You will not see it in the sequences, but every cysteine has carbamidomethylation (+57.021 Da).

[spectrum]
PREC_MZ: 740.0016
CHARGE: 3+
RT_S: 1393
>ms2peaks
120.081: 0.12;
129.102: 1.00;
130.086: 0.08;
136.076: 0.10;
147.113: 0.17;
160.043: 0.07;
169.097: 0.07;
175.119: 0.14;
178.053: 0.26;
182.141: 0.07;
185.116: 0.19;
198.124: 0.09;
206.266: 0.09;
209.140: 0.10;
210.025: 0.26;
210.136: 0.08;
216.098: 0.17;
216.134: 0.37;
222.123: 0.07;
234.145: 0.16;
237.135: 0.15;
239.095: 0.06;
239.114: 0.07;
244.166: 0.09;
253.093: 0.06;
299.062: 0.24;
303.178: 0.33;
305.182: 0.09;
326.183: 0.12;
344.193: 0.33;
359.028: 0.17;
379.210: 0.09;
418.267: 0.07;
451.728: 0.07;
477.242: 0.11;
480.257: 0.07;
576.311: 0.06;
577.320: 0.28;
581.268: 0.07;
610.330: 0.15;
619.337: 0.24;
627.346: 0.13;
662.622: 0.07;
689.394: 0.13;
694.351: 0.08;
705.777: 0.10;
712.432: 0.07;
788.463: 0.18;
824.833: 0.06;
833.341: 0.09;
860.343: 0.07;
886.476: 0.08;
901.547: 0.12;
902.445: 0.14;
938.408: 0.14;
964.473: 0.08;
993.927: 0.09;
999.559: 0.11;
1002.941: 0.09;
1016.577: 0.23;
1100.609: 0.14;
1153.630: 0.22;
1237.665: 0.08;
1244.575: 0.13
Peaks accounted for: y1 147.113, y2 234.145, y3 305.182, y4 418.267, y8 902.445, y8^2 451.728, b2 216.134, b3 344.193, y1-18 129.102, y1-17 130.086, b2-18 198.124, b3-18 326.183
Top hit: SKQPLPSAPENNPEEELASK with an iron(III) ion in place of three protons (+52.911 Da); the site is not settled
Confidence: 40%

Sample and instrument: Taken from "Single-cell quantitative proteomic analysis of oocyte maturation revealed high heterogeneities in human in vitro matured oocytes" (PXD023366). Sample from Homo sapiens. Conditions of this sample: material: oocyte (single cell); time: metaphase II; treatment: in vitro maturation. Proteolytic enzyme: trypsin. Instrument: Q Exactive HF, HCD.